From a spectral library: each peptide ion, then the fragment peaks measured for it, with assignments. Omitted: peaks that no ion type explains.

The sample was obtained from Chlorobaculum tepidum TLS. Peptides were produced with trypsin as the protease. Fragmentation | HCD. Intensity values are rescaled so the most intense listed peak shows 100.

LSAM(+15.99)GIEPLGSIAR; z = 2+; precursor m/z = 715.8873
183.112	8	b_2-H2O
185.128	2	internal IA
201.123	5	b_2
205.064	5	internal M(+15.99)G
215.139	3	internal IE-CO
219.079	6	internal AM(+15.99)
227.103	1	internal EP
243.134	1	internal IE
246.155	4	y_2
254.150	14	b_3-H2O
272.160	5	b_3
276.101	4	internal AM(+15.99)G
288.100	2	internal SAM(+15.99)-H2O
300.155	2	internal GIE
306.112	4	internal SAM(+15.99)
318.148	10	internal M(+15.99)GI
329.184	2	internal GSIA
355.199	3	b_4-CH4SO
357.219	4	y_7++
359.242	2	y_3
363.133	3	internal SAM(+15.99)G
389.186	3	internal AM(+15.99)GI
412.220	3	b_5-CH4SO
419.196	4	b_4
446.274	3	y_4
447.194	2	internal M(+15.99)GIE
448.222	8	a_5
458.207	5	b_5-H2O
476.217	5	b_5
503.294	12	y_5
525.304	3	b_6-CH4SO
561.306	6	a_6
589.303	3	b_6
683.888	5	prec-CH4SO++
696.406	3	y_7-NH3
713.431	100	y_7
824.464	10	y_8-H2O
825.455	2	y_8-NH3
842.474	73	y_8
955.558	17	y_9
994.572	2	y_10-H2O
1012.580	61	y_10
1095.617	6	y_11-CH4SO
1159.620	5	y_11
1166.650	5	y_12-CH4SO
1230.647	2	y_12
1253.693	2	y_13-CH4SO
1317.686	2	y_13
Confidence: 99%